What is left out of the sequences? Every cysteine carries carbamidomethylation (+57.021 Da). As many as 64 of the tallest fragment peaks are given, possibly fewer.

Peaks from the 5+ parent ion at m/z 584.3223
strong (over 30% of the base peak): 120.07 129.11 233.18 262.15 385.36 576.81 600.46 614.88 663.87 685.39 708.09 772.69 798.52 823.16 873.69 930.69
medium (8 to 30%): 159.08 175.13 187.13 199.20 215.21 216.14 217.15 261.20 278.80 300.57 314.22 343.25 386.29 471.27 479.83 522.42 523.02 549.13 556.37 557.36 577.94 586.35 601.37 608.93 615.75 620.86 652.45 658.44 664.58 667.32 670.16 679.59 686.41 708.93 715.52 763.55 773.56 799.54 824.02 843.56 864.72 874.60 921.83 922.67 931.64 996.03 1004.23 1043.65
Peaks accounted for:
175.13,y1+ +R
385.36,y3+ +PI
600.46,y5+ +SK
715.52,y6+ +D
843.56,y7+ +K
1043.65,y9+ +SL
522.42,y9++
772.69,y13++
823.16,y14++ +T
873.69,y15++ +T
930.69,y16++ +N
1004.23,y17++ +F
471.27,b5+
685.39,b7+ +IT
343.25,b7++
798.52,b8+ +L
556.37,a6+
120.07,immonium F
159.08,immonium W
386.29,y3+ iso1
601.37,y5+ iso1
686.41,b7+ iso1
799.54,b8+ iso1
ID: IKDGGITLIFNTTEGWQSLKDSKPIR
ID confidence: 0.99
Modified residues: none
Calculated monoisotopic mass: 2916.5709 Da
Precursor mass error: +1.4 ppm
Explained intensity: 49%
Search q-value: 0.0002
From protein: Carbamoyl phosphate synthase large chain (carB, A0A7Y7QRS0)
Residues: 1039-1064
Precursor neutral mass: 2916.575 Da
Order taken from the database: I1-G5, I6-T7, E14-Q17, S18-L19, S22-K23, P24-I25

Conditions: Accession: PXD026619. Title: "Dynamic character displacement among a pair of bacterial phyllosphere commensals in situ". The study covers Rhizobium sp. Leaf68 and Sphingomonas sp. Leaf257. Digestion enzyme: trypsin. Fragmentation by HCD; spectra measured on Orbitrap Fusion. Low-resolution MS/MS; allow 0.5 m/z on fragment masses.